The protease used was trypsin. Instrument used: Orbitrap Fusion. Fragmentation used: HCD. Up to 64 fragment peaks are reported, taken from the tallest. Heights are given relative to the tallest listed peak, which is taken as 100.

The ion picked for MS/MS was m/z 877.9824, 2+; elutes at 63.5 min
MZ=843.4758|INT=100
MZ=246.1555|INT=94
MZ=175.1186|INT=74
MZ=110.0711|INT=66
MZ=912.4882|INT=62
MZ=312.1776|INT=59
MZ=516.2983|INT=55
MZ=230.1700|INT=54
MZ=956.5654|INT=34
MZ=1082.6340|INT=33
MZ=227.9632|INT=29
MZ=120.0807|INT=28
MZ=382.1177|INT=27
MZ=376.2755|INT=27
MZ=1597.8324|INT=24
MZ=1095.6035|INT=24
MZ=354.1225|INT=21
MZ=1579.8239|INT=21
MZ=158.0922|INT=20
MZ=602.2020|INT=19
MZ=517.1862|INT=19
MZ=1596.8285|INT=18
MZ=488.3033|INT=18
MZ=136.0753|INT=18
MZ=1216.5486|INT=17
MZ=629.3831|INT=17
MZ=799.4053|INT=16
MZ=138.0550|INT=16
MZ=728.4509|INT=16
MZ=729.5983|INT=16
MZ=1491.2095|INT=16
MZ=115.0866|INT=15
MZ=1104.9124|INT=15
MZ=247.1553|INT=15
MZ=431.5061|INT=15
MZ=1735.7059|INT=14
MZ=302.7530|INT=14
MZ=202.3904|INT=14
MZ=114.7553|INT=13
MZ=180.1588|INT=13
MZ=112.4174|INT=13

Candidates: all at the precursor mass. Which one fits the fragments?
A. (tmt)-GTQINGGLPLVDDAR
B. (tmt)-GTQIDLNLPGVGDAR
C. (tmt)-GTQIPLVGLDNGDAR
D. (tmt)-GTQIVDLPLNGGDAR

D, namely (tmt)-GTQIVDLPLNGGDAR.

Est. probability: 0.99
Fragment annotation:
m/z 843.4758: b6
m/z 246.1555: y2
m/z 175.1186: y1
m/z 912.4882: y9
m/z 516.2983: b3
m/z 230.1700: intact tag
m/z 956.5654: b7
m/z 158.0922: y1-NH3
m/z 488.3033: a3
m/z 629.3831: b4
m/z 799.4053: y8
m/z 728.4509: b5